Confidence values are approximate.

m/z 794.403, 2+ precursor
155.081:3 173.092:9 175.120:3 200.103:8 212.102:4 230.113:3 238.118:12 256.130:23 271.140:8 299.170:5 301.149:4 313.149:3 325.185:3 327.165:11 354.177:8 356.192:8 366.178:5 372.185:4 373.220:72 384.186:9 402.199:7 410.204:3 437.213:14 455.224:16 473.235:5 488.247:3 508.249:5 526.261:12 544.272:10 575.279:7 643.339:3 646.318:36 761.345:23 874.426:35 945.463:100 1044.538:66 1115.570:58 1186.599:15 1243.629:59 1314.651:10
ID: ATTAGAAVALDASDPTR - confident, 99%
Modifications: none | Formula: C65H110N20O26 | Monoisotopic mass: 1586.7900 Da | Bond coverage: 14 of 16 | Protein's organism: Verticillium dahliae | Observed mass: 1586.791 Da | Order taken from the database: A1-T2, P15-T16
Matched peaks: 155.081 [b2-H2O], 173.092 [b2], 175.120 [y1], 200.103 [int. AGA], 212.102 [int. TAG-H2O], 230.113 [int. TAG], 256.130 [b3-H2O], 271.140 [int. AGAA], 299.170 [int. GAAV], 301.149 [int. TAGA], 327.165 [b4-H2O], 356.192 [y3-NH3], 373.220 [y3], 384.186 [b5-H2O], 402.199 [b5], 455.224 [b6-H2O], 473.235 [b6], 488.247 [y4], 526.261 [b7-H2O], 544.272 [b7], 575.279 [y5], 643.339 [b8], 646.318 [y6], 761.345 [y7], 874.426 [y8], 945.463 [y9], 1044.538 [y10], 1115.570 [y11], 1186.599 [y12], 1243.629 [y13], 1314.651 [y14]

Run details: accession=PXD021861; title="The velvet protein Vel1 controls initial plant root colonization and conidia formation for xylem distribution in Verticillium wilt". The sample is from Verticillium dahliae JR2. Sample details: strain: JR2; material: mycelium; medium: potato dextrose medium; time: 72 h growth; extract: GFP-Trap affinity pull-down. Protein digestion was performed with trypsin. For these measurements the instrument was Q Exactive HF. Note that fragments of known charge are reported as if singly charged.